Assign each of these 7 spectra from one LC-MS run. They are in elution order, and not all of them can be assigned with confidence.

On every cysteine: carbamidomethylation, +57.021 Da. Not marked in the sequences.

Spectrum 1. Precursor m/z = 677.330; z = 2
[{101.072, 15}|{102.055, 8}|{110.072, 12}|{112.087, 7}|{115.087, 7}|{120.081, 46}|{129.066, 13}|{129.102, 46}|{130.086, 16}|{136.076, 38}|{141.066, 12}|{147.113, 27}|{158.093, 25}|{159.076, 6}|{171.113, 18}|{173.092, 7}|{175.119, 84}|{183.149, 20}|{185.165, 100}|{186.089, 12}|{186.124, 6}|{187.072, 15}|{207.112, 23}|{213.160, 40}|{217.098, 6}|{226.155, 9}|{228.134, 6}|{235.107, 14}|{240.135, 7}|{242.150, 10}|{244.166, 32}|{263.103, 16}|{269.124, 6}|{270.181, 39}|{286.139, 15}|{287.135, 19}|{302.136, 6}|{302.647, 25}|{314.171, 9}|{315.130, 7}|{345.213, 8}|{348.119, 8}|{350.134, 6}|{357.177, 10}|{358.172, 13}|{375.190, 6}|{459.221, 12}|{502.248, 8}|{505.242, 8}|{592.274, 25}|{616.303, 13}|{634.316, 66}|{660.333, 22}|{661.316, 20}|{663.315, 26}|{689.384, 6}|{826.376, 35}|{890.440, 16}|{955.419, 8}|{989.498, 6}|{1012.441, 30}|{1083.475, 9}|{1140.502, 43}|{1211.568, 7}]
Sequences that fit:
1) VLGAGEYASCTPK at M+1 | almost certain, 99%
Molecular formula: C58H93N15O20S
Theoretical neutral mass: 1351.6442 Da
Matched intensity: 47%
Protein: Betaine aldehyde dehydrogenase (EmuJ_000904200, A0A068YA49)
Position in protein: 383-395
Residues whose order the peaks leave open: V1-L2
Ions assigned: 102.055 [Imm-E] | 129.102 [y1-H2O] | 130.086 [y1-NH3] | 136.076 [Imm-Y] | 147.113 [y1] | 185.165 [a2] | 186.089 [internal GAG] | 213.160 [b2] | 226.155 [y2-H2O] | 242.150 [internal LGA] | 244.166 [y2] | 270.181 [b3] | 315.130 [internal GAGE] | 345.213 [y3] | 350.134 [internal GEY] | 505.242 [y4] | 592.274 [y5] | 663.315 [y6] | 826.376 [y7] | 955.419 [y8] | 1012.441 [y9] | 1083.475 [y10] | 1140.502 [y11]

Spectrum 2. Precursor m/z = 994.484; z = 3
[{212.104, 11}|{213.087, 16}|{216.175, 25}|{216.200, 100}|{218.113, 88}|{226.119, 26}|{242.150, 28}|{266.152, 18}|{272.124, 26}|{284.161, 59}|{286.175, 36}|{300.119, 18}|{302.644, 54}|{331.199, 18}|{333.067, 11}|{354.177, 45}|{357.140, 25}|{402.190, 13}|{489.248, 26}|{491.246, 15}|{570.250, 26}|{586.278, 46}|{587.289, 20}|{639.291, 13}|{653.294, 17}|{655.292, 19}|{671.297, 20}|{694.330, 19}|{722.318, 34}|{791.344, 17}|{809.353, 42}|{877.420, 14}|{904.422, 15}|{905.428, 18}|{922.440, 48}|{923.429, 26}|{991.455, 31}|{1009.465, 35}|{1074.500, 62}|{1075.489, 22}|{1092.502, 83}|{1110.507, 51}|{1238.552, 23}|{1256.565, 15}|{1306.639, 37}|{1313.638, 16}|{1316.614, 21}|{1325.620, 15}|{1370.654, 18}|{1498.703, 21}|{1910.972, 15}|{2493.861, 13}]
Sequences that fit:
1) AAEAQNHSLSTPVSPSGDTKPQQSETIQA at M+2 | more likely than not, 70%
2) AAEAQNHSLSTPVSPSGDTKPQ(+0.98)QSETIQA at M+1 | less likely, 10%
3) AAEAQNHSLSTPVSPSGDTKPQQ(+0.98)SETIQA at M+1 | less likely, 10%
The extra dalton could be deamidation or an isotope peak.
Protein: Ig-like (EmuJ_000318750, A0A068Y247)
Position in protein: 265-293
Ions assigned, assuming the first: 218.113 [y2] | 266.152 [internal PVS-H2O] | 272.124 [b3] | 284.161 [internal PVS] | 331.199 [y3] | 354.177 [internal PQQ] | 357.140 [internal PSGD] | 570.250 [internal PQQSE] | 671.297 [internal PQQSET] | 694.330 [a7] | 722.318 [b7] | 791.344 [b8-H2O] | 809.353 [b8] | 904.422 [y8] | 905.428 [b9-NH3] | 922.440 [b9] | 991.455 [b10-H2O] | 1009.465 [b10] | 1092.502 [b11-H2O] | 1110.507 [b11] | 1306.639 [b13] | 1316.614 [b26-NH3^2]

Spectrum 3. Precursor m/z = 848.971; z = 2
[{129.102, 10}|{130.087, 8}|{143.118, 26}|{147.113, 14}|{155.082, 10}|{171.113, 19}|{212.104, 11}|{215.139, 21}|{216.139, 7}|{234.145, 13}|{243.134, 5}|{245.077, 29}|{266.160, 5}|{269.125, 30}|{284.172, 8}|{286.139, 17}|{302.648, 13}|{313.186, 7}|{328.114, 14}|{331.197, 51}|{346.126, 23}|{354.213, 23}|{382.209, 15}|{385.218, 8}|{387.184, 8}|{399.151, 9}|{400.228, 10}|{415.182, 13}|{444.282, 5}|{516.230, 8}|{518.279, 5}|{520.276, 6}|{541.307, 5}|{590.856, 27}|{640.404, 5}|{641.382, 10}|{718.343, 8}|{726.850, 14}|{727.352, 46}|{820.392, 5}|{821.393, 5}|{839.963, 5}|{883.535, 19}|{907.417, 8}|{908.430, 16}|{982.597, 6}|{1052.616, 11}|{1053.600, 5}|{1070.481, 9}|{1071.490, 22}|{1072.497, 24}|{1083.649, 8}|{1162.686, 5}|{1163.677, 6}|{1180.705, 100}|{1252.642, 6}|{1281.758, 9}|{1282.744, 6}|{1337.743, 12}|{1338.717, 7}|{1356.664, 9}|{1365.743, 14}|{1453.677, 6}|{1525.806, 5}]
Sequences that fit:
1) AVDETPTVSRPVLPSK at M+1 | almost certain, 99%
Molecular formula: C74H126N20O25
Theoretical neutral mass: 1694.9203 Da
Matched intensity: 55%
Protein: Stomatin protein 2 (EmuJ_000951400, A0A068YHZ2)
Position in protein: 317-332
Residues whose order the peaks leave open: A1-V2, S9-R10, P11-V12
Ions assigned: 129.102 [y1-H2O] | 130.087 [y1-NH3] | 143.118 [a2] | 147.113 [y1] | 171.113 [b2] | 234.145 [y2] | 245.077 [internal DE] | 286.139 [b3] | 313.186 [y3-H2O] | 328.114 [internal DET-H2O] | 331.197 [y3] | 346.126 [internal DET] | 415.182 [b4] | 444.282 [y4] | 516.230 [b5] | 541.307 [internal PTVSR] | 590.856 [y11^2] | 640.404 [y6] | 641.382 [y12^2] | 839.963 [parent-NH3^2] | 883.535 [y8] | 982.597 [y9] | 1083.649 [y10] | 1162.686 [y11-H2O] | 1163.677 [y11-NH3] | 1180.705 [y11] | 1252.642 [b12] | 1281.758 [y12] | 1337.743 [a13] | 1365.743 [b13]

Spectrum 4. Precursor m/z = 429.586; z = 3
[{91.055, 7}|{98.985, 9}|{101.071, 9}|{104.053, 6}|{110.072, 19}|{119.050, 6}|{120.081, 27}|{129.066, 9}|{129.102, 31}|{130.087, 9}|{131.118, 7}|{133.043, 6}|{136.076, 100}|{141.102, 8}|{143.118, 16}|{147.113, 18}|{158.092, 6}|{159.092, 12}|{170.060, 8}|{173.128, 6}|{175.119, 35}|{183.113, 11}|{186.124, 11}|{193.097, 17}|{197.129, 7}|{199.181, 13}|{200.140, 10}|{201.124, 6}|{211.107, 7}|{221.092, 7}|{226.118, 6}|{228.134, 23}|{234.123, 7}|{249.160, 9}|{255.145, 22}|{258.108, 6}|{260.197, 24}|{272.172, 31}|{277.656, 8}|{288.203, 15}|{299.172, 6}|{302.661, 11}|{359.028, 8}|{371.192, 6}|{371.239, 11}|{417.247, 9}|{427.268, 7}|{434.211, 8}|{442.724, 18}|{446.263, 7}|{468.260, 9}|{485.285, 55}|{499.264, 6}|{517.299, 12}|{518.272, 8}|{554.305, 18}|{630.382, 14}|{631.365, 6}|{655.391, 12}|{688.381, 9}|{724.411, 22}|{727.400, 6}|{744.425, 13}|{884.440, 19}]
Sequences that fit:
1) NFKGAIGINVPR at M+1 | almost certain, 99%
Molecular formula: C58H96N18O15
Theoretical neutral mass: 1284.7303 Da
Matched intensity: 28%
Protein: UTP--glucose-1-phosphate uridylyltransferase (EmuJ_000843500, A0A068Y7S5)
Position in protein: 377-388
Residues whose order the peaks leave open: N1-A5
Ions assigned: 120.081 [Imm-F] | 158.092 [y1-NH3] | 175.119 [y1] | 186.124 [y3^2] | 234.123 [a2] | 255.145 [y2-NH3] | 272.172 [y2] | 299.172 [internal GAIG] | 371.239 [y3] | 468.260 [y4-NH3] | 485.285 [y4] | 518.272 [b5] | 631.365 [b6] | 655.391 [y6] | 688.381 [b7]

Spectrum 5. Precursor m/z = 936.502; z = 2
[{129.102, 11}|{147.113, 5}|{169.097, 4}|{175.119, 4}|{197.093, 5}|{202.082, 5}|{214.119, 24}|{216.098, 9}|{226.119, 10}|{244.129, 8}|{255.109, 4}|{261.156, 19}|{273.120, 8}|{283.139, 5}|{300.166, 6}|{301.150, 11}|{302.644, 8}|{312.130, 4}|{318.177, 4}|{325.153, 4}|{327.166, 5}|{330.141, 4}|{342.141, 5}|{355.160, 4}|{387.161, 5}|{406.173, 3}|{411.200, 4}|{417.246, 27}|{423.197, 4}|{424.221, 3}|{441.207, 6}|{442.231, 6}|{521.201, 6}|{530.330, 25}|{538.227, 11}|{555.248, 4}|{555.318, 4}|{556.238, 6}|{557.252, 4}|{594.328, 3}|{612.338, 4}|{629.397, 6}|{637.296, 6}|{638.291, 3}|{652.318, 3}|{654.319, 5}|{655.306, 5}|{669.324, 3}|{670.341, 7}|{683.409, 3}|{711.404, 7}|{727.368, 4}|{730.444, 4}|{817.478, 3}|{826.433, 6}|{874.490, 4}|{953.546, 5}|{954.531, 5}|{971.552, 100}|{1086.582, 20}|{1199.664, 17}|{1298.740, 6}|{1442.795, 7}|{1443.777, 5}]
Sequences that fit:
1) VNSQGSVLDPGSTVLGVNK at M+1 | almost certain, 99%
Molecular formula: C79H135N23O29
Theoretical neutral mass: 1869.9796 Da
Matched intensity: 72%
Protein: Alpha adducin (EmuJ_000104300, A0A087VY88)
Position in protein: 147-165
Residues whose order the peaks leave open: V1-N2, G5-S6, P10-G11, G16-V17
Ions assigned: 129.102 [y1-H2O] | 147.113 [y1] | 197.093 [b2-NH3] | 202.082 [internal NS] | 214.119 [b2] | 216.098 [internal SQ] | 244.129 [y2-NH3] | 255.109 [internal SQG-H2O] | 261.156 [y2] | 273.120 [internal SQG] | 283.139 [b3-H2O] | 301.150 [b3] | 312.130 [internal NSQ-H2O] | 330.141 [internal NSQ] | 387.161 [internal NSQG] | 411.200 [b4-H2O] | 417.246 [y4] | 442.231 [internal PGSTV] | 530.330 [y5] | 555.248 [b6-H2O] | 555.318 [internal PGSTVL] | 556.238 [b6-NH3] | 629.397 [y6] | 654.319 [b7-H2O] | 655.306 [b7-NH3] | 730.444 [y7] | 817.478 [y8] | 953.546 [y10-H2O] | 954.531 [y10-NH3] | 971.552 [y10] | 1086.582 [y11] | 1199.664 [y12] | 1298.740 [y13] | 1442.795 [y15]

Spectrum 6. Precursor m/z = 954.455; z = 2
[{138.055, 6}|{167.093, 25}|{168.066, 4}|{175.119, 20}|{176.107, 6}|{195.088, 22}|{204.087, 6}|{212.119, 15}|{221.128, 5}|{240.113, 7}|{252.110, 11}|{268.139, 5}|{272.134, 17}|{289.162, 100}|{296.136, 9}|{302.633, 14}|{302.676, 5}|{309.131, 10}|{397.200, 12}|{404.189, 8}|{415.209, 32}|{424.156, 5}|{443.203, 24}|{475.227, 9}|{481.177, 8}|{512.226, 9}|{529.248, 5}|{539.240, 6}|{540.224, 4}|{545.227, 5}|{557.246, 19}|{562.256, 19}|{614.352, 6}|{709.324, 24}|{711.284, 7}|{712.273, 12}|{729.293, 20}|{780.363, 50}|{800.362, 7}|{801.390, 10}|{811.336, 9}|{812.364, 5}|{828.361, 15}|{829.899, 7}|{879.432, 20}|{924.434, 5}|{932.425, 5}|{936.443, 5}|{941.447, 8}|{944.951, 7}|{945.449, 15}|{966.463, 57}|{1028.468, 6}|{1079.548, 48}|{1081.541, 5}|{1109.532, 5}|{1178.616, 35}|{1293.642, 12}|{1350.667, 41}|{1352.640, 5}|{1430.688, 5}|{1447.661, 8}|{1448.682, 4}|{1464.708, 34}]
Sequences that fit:
1) FTGHNGDVLSVAFSADNR at M+1 | almost certain, 99%
Molecular formula: C82H123N25O28
Theoretical neutral mass: 1905.8969 Da
Matched intensity: 84%
Protein: Small ribosomal subunit protein RACK1 (EmuJ_001132500, A0A068YN68)
Position in protein: 101-118
Residues whose order the peaks leave open: F1-T2
Ions assigned: 167.093 [internal GH-CO] | 175.119 [y1] | 195.088 [internal GH] | 221.128 [a2] | 252.110 [internal HN] | 272.134 [y2-NH3] | 289.162 [y2] | 296.136 [internal TGH] | 309.131 [internal GHN] | 404.189 [y3] | 415.209 [a4] | 424.156 [internal HNGD] | 443.203 [b4] | 475.227 [y4] | 529.248 [a5] | 539.240 [b5-H2O] | 540.224 [b5-NH3] | 545.227 [y5-NH3] | 557.246 [b5] | 562.256 [y5] | 709.324 [y6] | 711.284 [b7-H2O] | 712.273 [b7-NH3] | 729.293 [b7] | 780.363 [y7] | 800.362 [a8] | 801.390 [y15^2] | 811.336 [b8-NH3] | 828.361 [b8] | 829.899 [y16^2] | 879.432 [y8] | 941.447 [b9] | 944.951 [parent-H2O^2] | 945.449 [parent-NH3^2] | 966.463 [y9] | 1079.548 [y10] | 1109.532 [b11-H2O] | 1178.616 [y11] | 1293.642 [y12] | 1350.667 [y13] | 1464.708 [y14]

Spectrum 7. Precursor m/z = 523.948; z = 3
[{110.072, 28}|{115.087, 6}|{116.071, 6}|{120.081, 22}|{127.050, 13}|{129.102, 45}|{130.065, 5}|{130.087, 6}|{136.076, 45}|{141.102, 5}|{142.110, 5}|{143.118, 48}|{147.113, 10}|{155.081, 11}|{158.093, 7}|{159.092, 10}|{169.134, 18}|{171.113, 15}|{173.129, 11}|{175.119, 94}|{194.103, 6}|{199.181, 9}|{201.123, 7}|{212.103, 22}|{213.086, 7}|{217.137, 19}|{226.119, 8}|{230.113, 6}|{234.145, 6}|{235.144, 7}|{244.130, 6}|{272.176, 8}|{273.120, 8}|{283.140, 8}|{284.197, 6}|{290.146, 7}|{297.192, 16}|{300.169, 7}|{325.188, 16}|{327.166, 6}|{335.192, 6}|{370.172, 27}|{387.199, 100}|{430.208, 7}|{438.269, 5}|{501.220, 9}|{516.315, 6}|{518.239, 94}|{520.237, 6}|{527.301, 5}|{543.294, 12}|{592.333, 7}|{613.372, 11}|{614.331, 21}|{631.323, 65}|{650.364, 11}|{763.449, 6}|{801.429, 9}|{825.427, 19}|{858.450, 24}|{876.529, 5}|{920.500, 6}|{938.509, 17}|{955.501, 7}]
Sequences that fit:
1) DKWLAPGGLIMPDR at M+1 | almost certain, 98%
Molecular formula: C71H113N19O19S
Theoretical neutral mass: 1567.8181 Da
Matched intensity: 65%
Protein: type I protein arginine methyltransferase (EmuJ_001035900, A0A068YK34)
Position in protein: 156-169
Residues whose order the peaks leave open: D1-K2
Ions assigned: 143.118 [internal GL-CO] | 155.081 [internal PG] | 158.093 [y1-NH3] | 159.092 [Imm-W] | 171.113 [internal GL] | 175.119 [y1] | 194.103 [y3^2] | 212.103 [internal PGG] | 213.086 [internal PD] | 226.119 [b2-H2O] | 244.130 [b2] | 272.176 [internal WL-CO] | 273.120 [y2-NH3] | 283.140 [internal APGG] | 284.197 [internal GLI] | 290.146 [y2] | 300.169 [internal WL] | 325.188 [internal PGGL] | 370.172 [y3-NH3] | 387.199 [y3] | 430.208 [b3] | 438.269 [internal PGGLI] | 518.239 [y4] | 543.294 [b4] | 614.331 [b5] | 631.323 [y5] | 801.429 [y7] | 825.427 [b8] | 858.450 [y8] | 920.500 [b9-H2O] | 938.509 [b9] | 955.501 [y9]

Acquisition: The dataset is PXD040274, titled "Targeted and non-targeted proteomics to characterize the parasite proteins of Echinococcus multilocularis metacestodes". Species sampled: Echinococcus multilocularis. Conditions of this sample: material: metacestode vesicle tissue; method: nanoLC C18, Q Exactive, data-dependent label-free. Protein cleavage by trypsin. Tandem mass spectra were obtained by HCD.